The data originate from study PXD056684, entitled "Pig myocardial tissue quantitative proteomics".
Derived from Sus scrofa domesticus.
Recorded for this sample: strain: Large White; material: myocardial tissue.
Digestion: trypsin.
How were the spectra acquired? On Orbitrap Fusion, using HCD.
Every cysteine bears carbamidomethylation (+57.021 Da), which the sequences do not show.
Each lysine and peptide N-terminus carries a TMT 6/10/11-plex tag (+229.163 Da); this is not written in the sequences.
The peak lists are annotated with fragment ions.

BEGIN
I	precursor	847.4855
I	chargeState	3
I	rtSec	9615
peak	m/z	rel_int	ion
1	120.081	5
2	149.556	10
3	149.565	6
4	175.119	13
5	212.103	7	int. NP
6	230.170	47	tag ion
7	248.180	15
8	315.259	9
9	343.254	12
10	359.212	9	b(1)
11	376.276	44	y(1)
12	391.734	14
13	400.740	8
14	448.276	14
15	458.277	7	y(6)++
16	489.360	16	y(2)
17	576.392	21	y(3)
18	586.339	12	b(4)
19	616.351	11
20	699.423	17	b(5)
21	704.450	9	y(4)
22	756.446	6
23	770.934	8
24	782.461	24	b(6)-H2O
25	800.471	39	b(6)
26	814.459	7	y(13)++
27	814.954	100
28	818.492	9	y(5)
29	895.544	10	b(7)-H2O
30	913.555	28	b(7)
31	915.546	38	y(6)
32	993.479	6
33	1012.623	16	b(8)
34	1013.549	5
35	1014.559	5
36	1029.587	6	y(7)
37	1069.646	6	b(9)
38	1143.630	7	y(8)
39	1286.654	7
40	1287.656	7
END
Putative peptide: ELGGITIVGSQINNPNQSIK [confident, 99%]
Modified residues: only the fixed ones
Elemental formula: C105[13C]8H192N28[15N]2O35
Theoretical neutral mass: 2539.4375 Da
Share of listed intensity explained: 59%
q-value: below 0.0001
Observed mass: 2539.435 Da
Order not shown by the fragments: L2-G4, S10-I12